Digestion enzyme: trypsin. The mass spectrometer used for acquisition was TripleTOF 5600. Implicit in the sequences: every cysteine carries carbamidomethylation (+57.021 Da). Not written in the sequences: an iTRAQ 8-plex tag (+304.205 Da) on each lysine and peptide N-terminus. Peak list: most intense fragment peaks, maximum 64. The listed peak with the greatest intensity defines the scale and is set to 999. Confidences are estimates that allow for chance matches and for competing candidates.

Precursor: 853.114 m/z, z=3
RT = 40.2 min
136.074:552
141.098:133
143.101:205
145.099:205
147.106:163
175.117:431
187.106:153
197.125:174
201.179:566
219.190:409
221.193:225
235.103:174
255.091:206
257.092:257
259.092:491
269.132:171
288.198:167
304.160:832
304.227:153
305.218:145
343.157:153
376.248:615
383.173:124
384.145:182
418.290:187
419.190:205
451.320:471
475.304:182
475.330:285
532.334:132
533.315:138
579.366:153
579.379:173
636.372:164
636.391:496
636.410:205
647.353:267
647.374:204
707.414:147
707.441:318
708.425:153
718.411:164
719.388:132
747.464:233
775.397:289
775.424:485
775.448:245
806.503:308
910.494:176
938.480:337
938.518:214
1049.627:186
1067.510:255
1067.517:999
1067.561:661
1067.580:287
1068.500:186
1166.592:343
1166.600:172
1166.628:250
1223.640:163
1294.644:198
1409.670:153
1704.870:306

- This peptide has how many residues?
  Residues: 22.

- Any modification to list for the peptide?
  Yes. What should be reported: deamidation on N4.

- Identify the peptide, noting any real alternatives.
  AVGN[Deamidated]AGYEVGADVSGVVAGGAK - 0.95

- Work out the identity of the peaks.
  136.07 (immonium Y); 376.25 (b1); 451.32 (y1); 532.33 (b3); 579.38 (y3); 636.39 (y4); 647.37 (b4); 707.44 (y5); 718.41 (b5); 775.42 (b6); 806.50 (y6); 910.49 (a7); 938.48 (b7); 1049.63 (y9); 1067.52 (b8); 1166.60 (b9); 1223.64 (b10); 1294.64 (b11); 1409.67 (b12)

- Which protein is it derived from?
  Uncharacterized protein (DS421_19g665770, A0A6B9VBK0), residues 66 to 87.

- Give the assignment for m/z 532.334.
  You are looking at b3 at m/z 532.334, which corresponds to the first 3 residues (AVG), charge 1+.